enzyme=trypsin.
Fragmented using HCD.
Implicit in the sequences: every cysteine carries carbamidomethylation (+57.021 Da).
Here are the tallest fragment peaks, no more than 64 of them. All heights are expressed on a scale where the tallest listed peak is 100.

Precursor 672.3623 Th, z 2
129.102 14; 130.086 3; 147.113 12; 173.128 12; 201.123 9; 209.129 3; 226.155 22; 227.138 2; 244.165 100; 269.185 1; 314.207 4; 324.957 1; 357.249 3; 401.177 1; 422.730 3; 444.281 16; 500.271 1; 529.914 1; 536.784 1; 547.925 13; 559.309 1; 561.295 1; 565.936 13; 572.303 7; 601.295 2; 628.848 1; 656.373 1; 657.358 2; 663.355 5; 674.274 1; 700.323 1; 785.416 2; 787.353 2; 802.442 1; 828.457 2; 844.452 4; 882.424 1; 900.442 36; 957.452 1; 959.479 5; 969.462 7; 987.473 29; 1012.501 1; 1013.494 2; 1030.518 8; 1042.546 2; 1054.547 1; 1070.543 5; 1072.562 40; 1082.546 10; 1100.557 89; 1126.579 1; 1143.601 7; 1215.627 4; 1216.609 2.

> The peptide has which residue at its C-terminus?
It is lysine (K).

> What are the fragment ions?
129.102 [y1-H2O+], 130.086 [y1-NH3+], 147.113 [y1+], 173.128 [a2+], 201.123 [b2+], 226.155 [y2-H2O+], 227.138 [y2-NH3+], 244.165 [y2+], 314.207 [b3+], 357.249 [y3+], 401.177 [int DRE], 422.730 [y7++], 444.281 [y4+], 500.271 [b5+], 559.309 [y5+], 572.303 [y10++], 628.848 [y11++], 656.373 [b6+], 663.355 [precursor-H2O++], 785.416 [b7+], 844.452 [y7+], 882.424 [b8-H2O+], 900.442 [b8+], 959.479 [y8+], 969.462 [b9-H2O+], 987.473 [b9+], 1012.501 [y9-H2O+], 1013.494 [y9-NH3+], 1030.518 [y9+], 1072.562 [a10+], 1082.546 [b10-H2O+], 1100.557 [b10+], 1126.579 [y10-NH3+], 1143.601 [y10+]

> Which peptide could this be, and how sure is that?
SLLADREDSLPK
Estimated confidence: 0.99

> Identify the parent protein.
CHD1 helical C-terminal domain containing protein 1 (CHCT1, Q86WR6), residues 155 to 166.

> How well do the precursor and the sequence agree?
A theoretical m/z of 672.3619 puts the error at +0.6 ppm.

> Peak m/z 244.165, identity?
It is y2+ at m/z 244.165: the last 2 residues (PK), charge 1+.